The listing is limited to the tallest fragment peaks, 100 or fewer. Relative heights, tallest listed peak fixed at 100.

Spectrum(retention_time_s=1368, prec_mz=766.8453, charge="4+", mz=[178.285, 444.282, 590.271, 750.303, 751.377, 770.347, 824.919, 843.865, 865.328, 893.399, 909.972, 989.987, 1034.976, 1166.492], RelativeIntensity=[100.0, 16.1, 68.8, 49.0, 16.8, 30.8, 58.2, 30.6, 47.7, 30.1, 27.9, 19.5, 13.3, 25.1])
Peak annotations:
- y5, 590.271
- y6, 750.303
- b14++, 770.347
- b15++, 843.865
- y7, 865.328
- b16++, 893.399
- b19-H2O++, 1034.976
- y10, 1166.492
Candidate peptides:
1. AEKDPEEGGMRPNQM(ox)VLTSIDC(cam)PTC(cam)GR	0.85
2. anything else	0.15
Formula: C122H202N38O46S4; Calculated mass: 3063.3518 Da; Precursor error: +0.1 ppm; Explained intensity: 55%; Protein match: DNA topoisomerase 1 (topA, P06612); Location: 578-604; Protein's organism: Escherichia coli

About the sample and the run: The material is from Escherichia coli. The proteins underwent trypsin digestion. Note that the instrument was Orbitrap Fusion Lumos.